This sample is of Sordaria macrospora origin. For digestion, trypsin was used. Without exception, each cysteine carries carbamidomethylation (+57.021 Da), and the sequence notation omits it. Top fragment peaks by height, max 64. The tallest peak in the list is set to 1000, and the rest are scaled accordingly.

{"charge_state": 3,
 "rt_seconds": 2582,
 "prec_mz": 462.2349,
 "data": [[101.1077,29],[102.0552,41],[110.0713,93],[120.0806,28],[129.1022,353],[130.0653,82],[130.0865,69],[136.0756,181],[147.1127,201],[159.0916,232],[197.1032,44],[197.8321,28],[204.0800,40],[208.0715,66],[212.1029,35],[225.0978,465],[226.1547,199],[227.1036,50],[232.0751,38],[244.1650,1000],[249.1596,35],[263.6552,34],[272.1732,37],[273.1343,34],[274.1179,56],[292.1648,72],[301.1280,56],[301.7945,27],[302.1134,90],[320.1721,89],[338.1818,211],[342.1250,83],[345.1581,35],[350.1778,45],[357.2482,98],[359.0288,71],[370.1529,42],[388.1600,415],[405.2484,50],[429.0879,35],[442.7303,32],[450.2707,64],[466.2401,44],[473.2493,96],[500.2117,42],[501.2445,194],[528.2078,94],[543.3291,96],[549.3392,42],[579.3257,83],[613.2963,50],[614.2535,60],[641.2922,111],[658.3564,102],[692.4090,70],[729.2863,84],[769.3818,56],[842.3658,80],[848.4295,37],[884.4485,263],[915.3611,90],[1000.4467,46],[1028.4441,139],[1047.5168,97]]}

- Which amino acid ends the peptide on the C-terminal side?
  That is lysine (K).

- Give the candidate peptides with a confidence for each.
  ISHYPEDWIPK [confident, 99%]

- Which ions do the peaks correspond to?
  y2 244.1650 | internal SH 225.0978 | internal SHY 388.1600 | y1-H2O 129.1022 | y7 884.4485 | imm W 159.0916 | b3 338.1818 | y1 147.1127 | y2-H2O 226.1547 | b4 501.2445 | imm Y 136.0756 | b8 1028.4441 | internal PEDWI 641.2922 | y5 658.3564 | y3 357.2482 | y8 1047.5168 | y4 543.3291 | a4 473.2493 | internal PEDW 528.2078 | imm H 110.0713 | internal DW 302.1134 | b3-H2O 320.1721 | b7 842.3658 | y1-NH3 130.0865 | internal HY 301.1280 | y6-H2O 769.3818 | internal DW-CO 274.1179 | internal PE 227.1036 | a8 1000.4467 | internal SH-CO 197.1032 | internal SHY-H2O 370.1529 | imm E 102.0552 | y4-NH3++ 263.6552 | internal HY-CO 273.1343 | y7++ 442.7303 | imm K 101.1077

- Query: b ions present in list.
  b3, b4, b7 and b8.

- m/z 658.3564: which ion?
  m/z 658.3564 is identified as y5, representing the last 5 residues (DWIPK), charge 1+.